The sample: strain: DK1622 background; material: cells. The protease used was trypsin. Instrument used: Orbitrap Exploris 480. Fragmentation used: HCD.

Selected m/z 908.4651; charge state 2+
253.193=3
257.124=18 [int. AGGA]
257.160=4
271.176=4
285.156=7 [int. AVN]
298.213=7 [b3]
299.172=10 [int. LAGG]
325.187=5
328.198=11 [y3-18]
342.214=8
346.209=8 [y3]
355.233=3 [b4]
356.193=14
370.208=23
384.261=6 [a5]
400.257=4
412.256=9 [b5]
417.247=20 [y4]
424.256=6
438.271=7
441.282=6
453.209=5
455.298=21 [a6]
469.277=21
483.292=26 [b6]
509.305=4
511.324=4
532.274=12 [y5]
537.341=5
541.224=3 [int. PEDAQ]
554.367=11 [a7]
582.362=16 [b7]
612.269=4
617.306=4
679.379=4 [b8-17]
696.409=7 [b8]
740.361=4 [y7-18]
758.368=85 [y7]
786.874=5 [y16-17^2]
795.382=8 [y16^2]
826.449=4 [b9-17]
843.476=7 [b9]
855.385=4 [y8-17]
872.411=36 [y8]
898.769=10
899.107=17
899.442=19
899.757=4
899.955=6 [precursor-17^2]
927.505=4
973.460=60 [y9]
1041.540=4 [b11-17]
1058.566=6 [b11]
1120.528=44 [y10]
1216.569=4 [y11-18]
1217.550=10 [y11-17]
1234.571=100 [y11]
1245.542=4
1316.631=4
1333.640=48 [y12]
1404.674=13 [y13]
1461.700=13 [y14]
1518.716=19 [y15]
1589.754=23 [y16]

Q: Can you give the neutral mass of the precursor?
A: The m/z less the proton mass (1.00728), all multiplied by 2, is 1814.916 Da.

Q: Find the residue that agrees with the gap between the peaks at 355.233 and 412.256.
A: Spacing 57.023 -> glycine (G), residue mass 57.021.

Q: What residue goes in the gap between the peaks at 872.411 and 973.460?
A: Measured gap 101.049 versus residue mass 101.048: a match to threonine (T).

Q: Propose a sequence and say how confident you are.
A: LLAGGAVNFTNPEDAQAK
How sure: 0.99

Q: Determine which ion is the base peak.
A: That's y11 at m/z 1234.571, in other words the last 11 residues (NFTNPEDAQAK), charge 1+.

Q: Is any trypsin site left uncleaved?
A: No.